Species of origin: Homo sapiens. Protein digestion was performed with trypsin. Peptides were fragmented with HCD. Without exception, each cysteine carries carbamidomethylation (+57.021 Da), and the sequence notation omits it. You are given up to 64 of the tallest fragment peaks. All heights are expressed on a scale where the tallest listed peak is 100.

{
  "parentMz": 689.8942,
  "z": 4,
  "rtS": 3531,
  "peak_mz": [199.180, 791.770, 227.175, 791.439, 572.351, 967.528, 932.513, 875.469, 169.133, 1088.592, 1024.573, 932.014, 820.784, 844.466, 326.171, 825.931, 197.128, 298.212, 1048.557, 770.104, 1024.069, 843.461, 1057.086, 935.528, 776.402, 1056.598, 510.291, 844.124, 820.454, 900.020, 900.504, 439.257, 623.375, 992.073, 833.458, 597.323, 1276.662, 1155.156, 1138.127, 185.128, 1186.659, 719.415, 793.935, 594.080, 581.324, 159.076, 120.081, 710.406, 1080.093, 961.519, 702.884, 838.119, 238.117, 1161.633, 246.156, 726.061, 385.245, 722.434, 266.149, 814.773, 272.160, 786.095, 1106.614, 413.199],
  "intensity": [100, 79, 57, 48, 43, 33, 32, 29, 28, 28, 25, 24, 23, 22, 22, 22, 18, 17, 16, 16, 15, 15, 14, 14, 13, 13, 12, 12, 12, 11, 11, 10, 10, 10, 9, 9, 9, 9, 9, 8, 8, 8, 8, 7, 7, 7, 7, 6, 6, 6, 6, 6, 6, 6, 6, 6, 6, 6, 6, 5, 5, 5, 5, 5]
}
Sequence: ILASPVELALVVM[Oxidation]KDLSQNFPTKAR (90%)
Modifications: oxidation on M13; Molecular formula: C124H210N32O36S; Error: +6.2 ppm; Explained intensity: 87%; Bonds covered: 20 of 24; Protein's organism: Homo sapiens; Order taken from the database: P21-K23, A24-R25
Assignments: 199.18 = a(2), 791.77 = y(21)^3 isotope, 227.18 = b(2), 791.44 = y(21)^3, 572.35 = y(5), 967.53 = y(17)^2, 932.51 = y(16)^2 isotope, 875.47 = y(15)^2, 169.13 = internal-PV-CO, 1088.59 = y(19)^2, 1024.57 = y(18)^2 isotope, 932.01 = y(16)^2, 820.78 = y(22)^3 isotope, 844.47 = y(23)^3 isotope, 326.17 = internal-PVE, 825.93 = y(14)^2, 197.13 = internal-PV, 298.21 = b(3), 1048.56 = y(9), 1024.07 = y(18)^2, 935.53 = y(17)-CH4SO^2, 776.40 = y(13)^2, 1056.60 = y(19)-CH4SO^2, 510.29 = internal-PVELA, 844.12 = y(23)^3, 820.45 = y(22)^3, 439.26 = internal-PVEL, 623.38 = internal-PVELAL, 992.07 = y(18)-CH4SO^2, 833.46 = y(7), 1276.66 = y(11), 1138.13 = y(20)^2, 185.13 = internal-LA, 1186.66 = y(21)^2, 719.42 = y(6), 793.94 = y(14)-CH4SO^2, 581.32 = y(10)^2, 159.08 = internal-AS, 120.08 = F immonium, 710.41 = b(7), 1080.09 = y(19)-NH3^2, 961.52 = y(8), 702.88 = y(12)^2, 1161.63 = y(10), 246.16 = y(2), 726.06 = y(19)^3, 385.25 = b(4), 272.16 = internal-LAS